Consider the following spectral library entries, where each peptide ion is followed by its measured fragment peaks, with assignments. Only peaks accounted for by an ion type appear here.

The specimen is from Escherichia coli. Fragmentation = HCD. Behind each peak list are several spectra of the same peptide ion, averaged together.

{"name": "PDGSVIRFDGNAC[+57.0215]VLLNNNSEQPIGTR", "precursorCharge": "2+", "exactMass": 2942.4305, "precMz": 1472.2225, "mz": [543.326,1229.590,1342.675,1455.759,333.189,1115.546,887.460,1001.503,175.119,1555.824,1554.828,1212.564,358.136,1325.650,800.430,1438.733,287.099,263.103,276.167,243.109,434.167,526.301,1098.520,654.361,446.273,235.108,172.072,653.374,984.477,320.124,525.315], "intensity": [100,69,58,53,52,29,20,17,17,17,16,13,11,10,9,9,9,8,6,6,6,6,5,5,4,4,4,4,4,3,3], "assignment": ["y5","b12","y12","y13","y3","y10","y8","y9","y1","y14+i","y14","b12-17","internal-DGNA","y12-17","y7","y13-17","internal-DGN","internal-FD","y2","internal-GNA","internal-FDGN","y5-17","y10-17","y6-17","y4","internal-FD-28","internal-GN","y6-18","y9-17","internal-FDG","y5-18"]}
Reliability: near certain

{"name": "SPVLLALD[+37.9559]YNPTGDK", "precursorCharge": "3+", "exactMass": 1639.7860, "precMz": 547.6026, "mz": [157.097,185.092,147.113,129.102,130.087,136.076,310.213,284.161,729.361,517.263,728.853,623.284,622.778,679.323,670.313,167.082,319.162,420.212,614.278,371.157,720.356,266.152], "intensity": [100,61,47,45,42,30,23,21,20,20,20,19,19,17,16,14,13,13,13,11,11,9], "assignment": ["a2","b2","y1","y1-18","y1-17","imm(Y)","internal-PVL","b3","y13^2+i","y5","y13^2","y11^2+i","y11^2","y12^2","y12-18^2","b2-18","y3","y4","y6-17","internal-PTGD","y13-17^2","b3-18"]}
Reliability: near certain

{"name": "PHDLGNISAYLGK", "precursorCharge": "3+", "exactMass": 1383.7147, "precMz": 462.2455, "mz": [136.076,634.295,204.135,638.351,317.219,235.120,551.319,129.102,322.140,350.146,480.281,520.252,147.113,617.269,130.087,159.077,186.123,183.113,253.093,249.160,131.082,201.124,317.650,747.377,616.284,606.301,187.108,277.154,332.135,229.118,492.253,400.187], "intensity": [100,85,80,66,55,45,40,39,38,37,36,28,28,25,19,16,16,14,14,12,11,9,9,8,8,7,7,6,6,6,5,5], "assignment": ["imm(Y)","b6","y2","y6","y3","b2","y5","y1-18","internal-SAY","b3","y4","b5","y1","b6-17","y1-17","internal-SA","y2-18","internal-IS-18","internal-HD","internal-YL-28","internal-SA-28","internal-IS","b6^2","b7","b6-18","a6","y2-17","internal-YL","b3-18","internal-DL","a5","internal-DLGN"]}
Reliability: near certain

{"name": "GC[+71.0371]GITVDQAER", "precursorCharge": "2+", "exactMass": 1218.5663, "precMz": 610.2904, "mz": [818.399,988.505,204.080,503.257,289.096,618.283,232.075,175.119,931.483,143.118,375.196,173.128,201.123,486.231,304.161,485.247,345.157,187.144,158.092,244.093,171.113,101.071,272.163,215.139,601.258,801.380,970.491], "intensity": [100,54,39,38,35,34,32,27,12,10,7,6,5,5,5,5,4,4,4,4,4,3,3,3,3,3,3], "assignment": ["y7","y9","a2","y4","b3","y5","b2","y1","y8","internal-GI-28","y3","internal-TV-28","internal-TV","y4-17","y2","y4-18","internal-C[+71.0371]GI","internal-IT-28","y1-17","internal-DQ","internal-GI","imm(Q)","internal-GIT","internal-IT","y5-17","y7-17","y9-18"]}
Reliability: near certain